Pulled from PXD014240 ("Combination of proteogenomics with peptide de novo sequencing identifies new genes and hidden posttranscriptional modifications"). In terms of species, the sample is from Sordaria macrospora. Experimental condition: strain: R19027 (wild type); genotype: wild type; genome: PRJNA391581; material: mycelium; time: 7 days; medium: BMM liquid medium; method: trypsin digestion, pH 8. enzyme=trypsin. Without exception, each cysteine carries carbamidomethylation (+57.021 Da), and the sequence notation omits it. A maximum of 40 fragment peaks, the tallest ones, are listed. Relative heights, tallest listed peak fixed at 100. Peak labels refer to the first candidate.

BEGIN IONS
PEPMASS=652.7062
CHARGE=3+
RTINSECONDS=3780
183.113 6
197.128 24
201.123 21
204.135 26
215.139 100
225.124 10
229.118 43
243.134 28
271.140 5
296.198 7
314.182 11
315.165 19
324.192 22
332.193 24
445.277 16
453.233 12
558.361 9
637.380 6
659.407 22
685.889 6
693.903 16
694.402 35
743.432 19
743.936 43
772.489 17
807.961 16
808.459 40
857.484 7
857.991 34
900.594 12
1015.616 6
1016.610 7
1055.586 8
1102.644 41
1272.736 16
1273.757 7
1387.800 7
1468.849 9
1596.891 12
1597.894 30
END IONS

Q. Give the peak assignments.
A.
- int(LS-H2O), 183.11
- int(LS), 201.12
- y2, 204.14
- a2, 215.14
- b2-H2O, 225.12
- int(VE), 229.12
- b2, 243.13
- int(VNG), 271.14
- y3-H2O, 314.18
- y3-NH3, 315.17
- b3-H2O, 324.19
- y3, 332.19
- y4, 445.28
- b4-H2O, 453.23
- y5, 558.36
- y6, 659.41
- y13++, 693.90
- y14++, 743.43
- y7, 772.49
- y15++, 807.96
- y16++, 857.48
- y8, 900.59
- y9, 1015.62
- y10, 1102.64
- y12, 1272.74
- y14-NH3, 1468.85
- y15-H2O, 1596.89
- y15-NH3, 1597.89

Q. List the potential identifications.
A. EIVEVNGLSDKITLIQGK, 99%

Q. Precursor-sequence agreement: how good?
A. Calc. m/z 652.7052, error +1.5 ppm.